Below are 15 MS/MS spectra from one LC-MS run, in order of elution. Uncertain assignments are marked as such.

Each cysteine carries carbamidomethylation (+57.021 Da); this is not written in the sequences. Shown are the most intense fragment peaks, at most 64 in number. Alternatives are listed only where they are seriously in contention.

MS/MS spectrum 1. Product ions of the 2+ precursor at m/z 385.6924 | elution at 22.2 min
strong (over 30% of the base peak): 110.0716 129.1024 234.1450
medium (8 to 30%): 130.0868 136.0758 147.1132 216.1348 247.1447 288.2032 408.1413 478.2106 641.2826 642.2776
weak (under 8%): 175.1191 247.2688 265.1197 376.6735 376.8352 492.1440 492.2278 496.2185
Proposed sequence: KHGEGDK
Probability: 55%
Competing matches: none found
Annotated peaks: 147.1132 is y1; 642.2776 is y6; 129.1024 is y1-H2O; 130.0868 is y1-NH3; 492.2278 is b5-NH3; 110.0716 is Imm-H

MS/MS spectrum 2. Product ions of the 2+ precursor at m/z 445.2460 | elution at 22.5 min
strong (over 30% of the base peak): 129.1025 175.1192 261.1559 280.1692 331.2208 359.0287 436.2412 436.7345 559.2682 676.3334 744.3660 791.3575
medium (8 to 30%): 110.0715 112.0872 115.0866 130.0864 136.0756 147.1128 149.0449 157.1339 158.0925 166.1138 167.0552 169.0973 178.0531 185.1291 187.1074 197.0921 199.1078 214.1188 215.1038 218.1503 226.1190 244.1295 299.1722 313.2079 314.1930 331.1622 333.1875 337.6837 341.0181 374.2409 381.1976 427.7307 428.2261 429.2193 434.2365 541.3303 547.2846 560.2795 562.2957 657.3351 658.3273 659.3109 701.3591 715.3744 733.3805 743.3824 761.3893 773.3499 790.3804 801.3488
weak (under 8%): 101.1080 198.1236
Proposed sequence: KSDIDRR
Probability: 80%
Competing matches: none found
Annotated peaks: 175.1192 is y1; 331.2208 is y2; 280.1692 is y4(2+); 337.6837 is y5(2+); 761.3893 is y6; 381.1976 is y6(2+); 331.1622 is b3; 559.2682 is b5; 715.3744 is b6; 158.0925 is y1-NH3; 313.2079 is y2-H2O; 314.1930 is y2-NH3; 429.2193 is y3-NH3; 657.3351 is y5-NH3; 743.3824 is y6-H2O; 744.3660 is y6-NH3; 198.1236 is b2-H2O; 199.1078 is b2-NH3; 101.1080 is a1; 436.2412 is precursor-H2O(2+); 436.7345 is precursor-NH3(2+); 112.0872 is Imm-R-NH3

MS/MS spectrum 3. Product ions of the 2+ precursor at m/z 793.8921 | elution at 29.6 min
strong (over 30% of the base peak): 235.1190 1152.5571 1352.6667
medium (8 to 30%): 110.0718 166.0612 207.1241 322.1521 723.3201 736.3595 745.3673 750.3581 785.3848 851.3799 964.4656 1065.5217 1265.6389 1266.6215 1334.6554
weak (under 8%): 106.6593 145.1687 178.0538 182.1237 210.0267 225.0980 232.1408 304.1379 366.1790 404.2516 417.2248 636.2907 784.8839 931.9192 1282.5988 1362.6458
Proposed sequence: no reliable match

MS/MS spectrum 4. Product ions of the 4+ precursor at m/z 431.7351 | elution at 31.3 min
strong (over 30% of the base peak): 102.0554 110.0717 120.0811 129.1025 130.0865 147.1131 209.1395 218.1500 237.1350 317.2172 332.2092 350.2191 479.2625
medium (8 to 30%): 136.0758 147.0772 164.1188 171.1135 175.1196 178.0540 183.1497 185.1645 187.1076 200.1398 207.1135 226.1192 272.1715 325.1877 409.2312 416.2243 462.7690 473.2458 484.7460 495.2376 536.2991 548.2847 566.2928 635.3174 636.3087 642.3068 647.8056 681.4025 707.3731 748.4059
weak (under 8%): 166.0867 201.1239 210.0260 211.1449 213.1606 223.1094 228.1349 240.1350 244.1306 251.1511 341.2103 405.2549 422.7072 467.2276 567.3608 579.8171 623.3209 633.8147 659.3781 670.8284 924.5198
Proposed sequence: HVIESSFDKNHIVAK
Probability: 99%
Competing matches: none found
PTMs: none
Monoisotopic mass: 1722.9053 Da
Intensity explained: 73%
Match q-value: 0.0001
Annotated peaks: 147.1131 is y1; 218.1500 is y2; 317.2172 is y3; 567.3608 is y5; 681.4025 is y6; 341.2103 is y6(2+); 405.2549 is y7(2+); 924.5198 is y8; 462.7690 is y8(2+); 536.2991 is y9(2+); 579.8171 is y10(2+); 623.3209 is y11(2+); 237.1350 is b2; 350.2191 is b3; 479.2625 is b4; 240.1350 is b4(2+); 566.2928 is b5; 647.8056 is b11(2+); 129.1025 is y1-H2O; 130.0865 is y1-NH3; 200.1398 is y2-H2O; 201.1239 is y2-NH3; 332.2092 is b3-H2O; 548.2847 is b5-H2O; 635.3174 is b6-H2O; 209.1395 is a2; 171.1135 is int(VA); 185.1645 is int(VI-CO); 213.1606 is int(VI); 244.1306 is int(DK); 251.1511 is int(HI); 102.0554 is Imm-E; 110.0717 is Imm-H; 120.0811 is Imm-F

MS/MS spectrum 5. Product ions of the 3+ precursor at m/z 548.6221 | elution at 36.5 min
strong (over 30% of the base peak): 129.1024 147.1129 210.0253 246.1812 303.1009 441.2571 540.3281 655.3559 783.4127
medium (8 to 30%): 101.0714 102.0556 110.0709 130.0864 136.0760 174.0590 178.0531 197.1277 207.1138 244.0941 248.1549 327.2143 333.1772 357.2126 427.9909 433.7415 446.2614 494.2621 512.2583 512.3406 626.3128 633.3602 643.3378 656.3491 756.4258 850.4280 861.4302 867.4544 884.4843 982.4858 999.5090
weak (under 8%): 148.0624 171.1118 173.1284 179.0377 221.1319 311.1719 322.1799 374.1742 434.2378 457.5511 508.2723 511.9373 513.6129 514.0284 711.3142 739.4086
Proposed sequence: none found

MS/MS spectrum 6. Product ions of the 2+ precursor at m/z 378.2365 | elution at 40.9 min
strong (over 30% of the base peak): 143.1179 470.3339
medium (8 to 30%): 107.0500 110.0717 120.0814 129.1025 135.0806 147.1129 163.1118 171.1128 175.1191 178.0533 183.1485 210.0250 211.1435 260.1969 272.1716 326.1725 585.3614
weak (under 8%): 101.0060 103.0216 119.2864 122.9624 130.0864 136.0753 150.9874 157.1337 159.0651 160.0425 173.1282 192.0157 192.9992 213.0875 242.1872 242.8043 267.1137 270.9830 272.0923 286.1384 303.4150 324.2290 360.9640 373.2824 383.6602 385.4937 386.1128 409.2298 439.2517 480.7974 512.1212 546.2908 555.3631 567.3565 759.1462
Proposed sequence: GLDPIIK
Probability: 80%
Competing matches: none found
Annotated peaks: 147.1129 is y1; 260.1969 is y2; 373.2824 is y3; 470.3339 is y4; 585.3614 is y5; 171.1128 is b2; 286.1384 is b3; 129.1025 is y1-H2O; 130.0864 is y1-NH3; 242.1872 is y2-H2O; 143.1179 is a2; 183.1485 is int(PI-CO); 211.1435 is int(PI); 213.0875 is int(DP); 324.2290 is int(PII); 326.1725 is int(LDP); 439.2517 is int(LDPI)

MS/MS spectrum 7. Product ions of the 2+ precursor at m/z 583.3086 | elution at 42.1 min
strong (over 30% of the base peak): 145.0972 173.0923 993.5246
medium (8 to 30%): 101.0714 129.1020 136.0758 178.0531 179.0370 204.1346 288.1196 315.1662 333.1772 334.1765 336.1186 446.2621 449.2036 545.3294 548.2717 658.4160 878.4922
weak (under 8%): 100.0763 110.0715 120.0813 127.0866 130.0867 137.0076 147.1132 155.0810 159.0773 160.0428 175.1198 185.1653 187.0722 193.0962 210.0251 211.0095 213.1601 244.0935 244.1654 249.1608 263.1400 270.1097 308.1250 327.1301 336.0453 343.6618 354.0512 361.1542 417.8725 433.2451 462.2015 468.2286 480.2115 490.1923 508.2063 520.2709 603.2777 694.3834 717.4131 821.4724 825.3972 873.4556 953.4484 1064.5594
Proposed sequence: TADGYIVIEGK
Probability: 99%
Competing matches: none found
PTMs: none
Monoisotopic mass: 1164.6027 Da
Intensity explained: 77%
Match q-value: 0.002
Annotated peaks: 147.1132 is y1; 204.1346 is y2; 333.1772 is y3; 446.2621 is y4; 545.3294 is y5; 658.4160 is y6; 821.4724 is y7; 878.4922 is y8; 993.5246 is y9; 1064.5594 is y10; 173.0923 is b2; 288.1196 is b3; 508.2063 is b5; 129.1020 is y1-H2O; 130.0867 is y1-NH3; 315.1662 is y3-H2O; 155.0810 is b2-H2O; 270.1097 is b3-H2O; 327.1301 is b4-H2O; 490.1923 is b5-H2O; 603.2777 is b6-H2O; 145.0972 is a2; 480.2115 is a5; 159.0773 is int(AD-CO); 185.1653 is int(IV-CO); 187.0722 is int(AD); 213.1601 is int(IV); 244.0935 is int(ADG); 334.1765 is int(GYI); 336.1186 is int(DGY); 433.2451 is int(GYIV); 449.2036 is int(DGYI); 136.0758 is Imm-Y

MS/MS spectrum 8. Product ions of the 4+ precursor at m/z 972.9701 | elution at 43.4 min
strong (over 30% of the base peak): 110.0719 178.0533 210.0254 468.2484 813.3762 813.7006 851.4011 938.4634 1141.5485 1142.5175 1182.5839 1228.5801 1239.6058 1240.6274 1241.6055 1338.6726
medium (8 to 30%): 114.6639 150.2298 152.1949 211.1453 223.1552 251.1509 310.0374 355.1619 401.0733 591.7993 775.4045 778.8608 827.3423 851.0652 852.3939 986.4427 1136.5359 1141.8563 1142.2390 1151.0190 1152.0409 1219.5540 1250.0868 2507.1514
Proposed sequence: LPEQPQQQQGGGQQQDHDTTVHIVGPFYSVQSAQR
Probability: 90%
Competing matches: none found
PTMs: none
Monoisotopic mass: 3887.8575 Da
Intensity explained: 53%
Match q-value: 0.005
Annotated peaks: 775.4045 is y7; 938.4634 is y8; 1182.5839 is y10; 591.7993 is y10(2+); 1239.6058 is y11; 1338.6726 is y12; 211.1453 is b2; 468.2484 is b4; 1151.0190 is b21(2+); 1219.5540 is b22(2+); 813.3762 is b22(3+); 851.0652 is b23(3+); 1142.5175 is b21-NH3(2+); 223.1552 is int(HI-CO); 251.1509 is int(HI); 355.1619 is int(PEQ); 110.0719 is Imm-H; 851.4011 is b23(3+) M+1

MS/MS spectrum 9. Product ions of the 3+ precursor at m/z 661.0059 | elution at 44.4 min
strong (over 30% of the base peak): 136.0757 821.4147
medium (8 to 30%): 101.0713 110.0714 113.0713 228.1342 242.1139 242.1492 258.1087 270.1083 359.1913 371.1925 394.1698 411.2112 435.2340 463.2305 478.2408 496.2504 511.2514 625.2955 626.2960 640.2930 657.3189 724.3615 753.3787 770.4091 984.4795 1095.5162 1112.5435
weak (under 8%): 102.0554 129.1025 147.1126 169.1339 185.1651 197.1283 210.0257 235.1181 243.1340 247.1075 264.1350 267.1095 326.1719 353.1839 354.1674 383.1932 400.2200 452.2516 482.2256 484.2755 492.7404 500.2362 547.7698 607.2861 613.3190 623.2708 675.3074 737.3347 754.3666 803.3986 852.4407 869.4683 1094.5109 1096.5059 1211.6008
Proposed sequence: none found

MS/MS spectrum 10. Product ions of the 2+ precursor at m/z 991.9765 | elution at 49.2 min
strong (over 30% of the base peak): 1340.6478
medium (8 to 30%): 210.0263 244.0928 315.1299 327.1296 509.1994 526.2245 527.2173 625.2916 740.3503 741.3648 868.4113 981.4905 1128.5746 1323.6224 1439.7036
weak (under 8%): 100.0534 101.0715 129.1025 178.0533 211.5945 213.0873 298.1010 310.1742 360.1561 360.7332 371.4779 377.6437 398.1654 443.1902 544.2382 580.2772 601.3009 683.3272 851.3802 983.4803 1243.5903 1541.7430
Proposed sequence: QADQTVPDFLQGGGTASYK
Probability: 99%
Competing matches: none found
PTMs: none
Monoisotopic mass: 1981.9381 Da
Intensity explained: 71%
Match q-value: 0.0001
Annotated peaks: 310.1742 is y2; 683.3272 is y7; 868.4113 is y9; 981.4905 is y10; 1128.5746 is y11; 1340.6478 is y13; 1439.7036 is y14; 315.1299 is b3; 443.1902 is b4; 544.2382 is b5; 740.3503 is b7; 1243.5903 is b11; 129.1025 is y1-H2O; 851.3802 is y9-NH3; 1323.6224 is y13-NH3; 298.1010 is b3-NH3; 526.2245 is b5-H2O; 527.2173 is b5-NH3; 625.2916 is b6-H2O; 101.0715 is a1; 983.4803 is precursor-NH3(2+); 213.0873 is int(PD); 244.0928 is int(DQ); 360.1561 is int(PDF)

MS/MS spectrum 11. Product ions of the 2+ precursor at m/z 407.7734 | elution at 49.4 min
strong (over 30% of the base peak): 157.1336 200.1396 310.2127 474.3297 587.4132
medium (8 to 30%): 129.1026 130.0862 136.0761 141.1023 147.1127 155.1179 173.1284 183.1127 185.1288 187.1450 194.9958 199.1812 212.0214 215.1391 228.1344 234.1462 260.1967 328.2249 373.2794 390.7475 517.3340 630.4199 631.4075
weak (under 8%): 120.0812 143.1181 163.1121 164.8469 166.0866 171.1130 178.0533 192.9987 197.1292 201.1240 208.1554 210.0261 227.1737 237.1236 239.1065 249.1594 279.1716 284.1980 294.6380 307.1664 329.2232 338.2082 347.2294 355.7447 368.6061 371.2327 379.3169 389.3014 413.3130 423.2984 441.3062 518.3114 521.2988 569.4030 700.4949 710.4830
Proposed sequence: NILTLIK
Probability: 95%
Competing matches: none found
PTMs: none
Monoisotopic mass: 813.5324 Da
Intensity explained: 49%
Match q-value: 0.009
Annotated peaks: 147.1127 is y1; 260.1967 is y2; 373.2794 is y3; 474.3297 is y4; 587.4132 is y5; 700.4949 is y6; 228.1344 is b2; 129.1026 is y1-H2O; 130.0862 is y1-NH3; 569.4030 is y5-H2O; 200.1396 is a2; 310.2127 is int(ILT-H2O); 328.2249 is int(ILT); 441.3062 is int(ILTL)

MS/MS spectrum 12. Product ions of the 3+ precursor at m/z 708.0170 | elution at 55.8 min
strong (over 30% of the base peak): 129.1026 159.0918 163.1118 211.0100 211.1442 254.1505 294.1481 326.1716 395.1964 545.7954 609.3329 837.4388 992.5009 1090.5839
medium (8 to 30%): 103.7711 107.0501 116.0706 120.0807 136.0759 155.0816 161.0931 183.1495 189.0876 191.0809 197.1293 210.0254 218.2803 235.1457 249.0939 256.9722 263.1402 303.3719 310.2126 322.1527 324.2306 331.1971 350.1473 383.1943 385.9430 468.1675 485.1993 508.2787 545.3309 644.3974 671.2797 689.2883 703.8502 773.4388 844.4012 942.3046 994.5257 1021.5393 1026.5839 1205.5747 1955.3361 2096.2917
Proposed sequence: STGSSTWPLDPGVEVTLTM[Oxidation]K
Probability: 90%
Competing matches: none found
PTMs: oxidation on M19
Monoisotopic mass: 2121.0300 Da
Intensity explained: 43%
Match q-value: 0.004
Species: Homo sapiens
Annotated peaks: 294.1481 is y2; 395.1964 is y3; 508.2787 is y4; 609.3329 is y5; 837.4388 is y7; 1090.5839 is y10; 545.7954 is y10(2+); 189.0876 is b2; 129.1026 is y1-H2O; 331.1971 is y3-CH4SO; 545.3309 is y5-CH4SO; 644.3974 is y6-CH4SO; 773.4388 is y7-CH4SO; 1026.5839 is y10-CH4SO; 689.2883 is b7-H2O; 161.0931 is a2; 254.1505 is int(PGV); 326.1716 is int(PLD); 383.1943 is int(LDPG); 159.0918 is Imm-W

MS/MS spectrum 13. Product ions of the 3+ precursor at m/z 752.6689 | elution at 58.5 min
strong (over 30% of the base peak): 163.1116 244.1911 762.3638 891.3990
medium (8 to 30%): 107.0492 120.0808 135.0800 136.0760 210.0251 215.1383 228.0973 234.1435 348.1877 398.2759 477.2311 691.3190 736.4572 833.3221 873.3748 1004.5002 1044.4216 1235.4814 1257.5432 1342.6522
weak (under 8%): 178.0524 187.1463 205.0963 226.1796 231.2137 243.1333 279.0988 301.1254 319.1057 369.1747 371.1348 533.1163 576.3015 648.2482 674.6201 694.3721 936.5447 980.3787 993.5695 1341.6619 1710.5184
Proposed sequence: no reliable match

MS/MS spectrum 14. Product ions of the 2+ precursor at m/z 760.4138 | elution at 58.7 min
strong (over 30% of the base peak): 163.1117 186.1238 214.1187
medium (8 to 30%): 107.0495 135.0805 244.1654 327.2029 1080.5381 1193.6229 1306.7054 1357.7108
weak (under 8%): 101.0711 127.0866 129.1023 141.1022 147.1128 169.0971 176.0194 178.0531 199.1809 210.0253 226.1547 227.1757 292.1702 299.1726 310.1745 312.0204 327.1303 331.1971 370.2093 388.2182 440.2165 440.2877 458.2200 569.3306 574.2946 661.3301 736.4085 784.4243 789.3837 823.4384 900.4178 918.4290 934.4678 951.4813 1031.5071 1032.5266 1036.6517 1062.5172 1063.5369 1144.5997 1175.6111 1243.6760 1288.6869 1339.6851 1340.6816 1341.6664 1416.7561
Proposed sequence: no peptide assigned

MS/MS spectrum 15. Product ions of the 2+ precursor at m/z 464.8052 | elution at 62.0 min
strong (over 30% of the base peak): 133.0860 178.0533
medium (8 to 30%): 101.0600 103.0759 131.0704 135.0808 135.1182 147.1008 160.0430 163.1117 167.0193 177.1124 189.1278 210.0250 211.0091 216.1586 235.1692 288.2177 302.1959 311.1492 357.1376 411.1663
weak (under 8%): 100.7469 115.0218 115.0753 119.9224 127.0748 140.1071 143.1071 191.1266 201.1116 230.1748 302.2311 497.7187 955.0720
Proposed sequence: unassigned

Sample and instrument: The proteins underwent trypsin digestion. Fragment spectra were generated by HCD and measured on Q Exactive.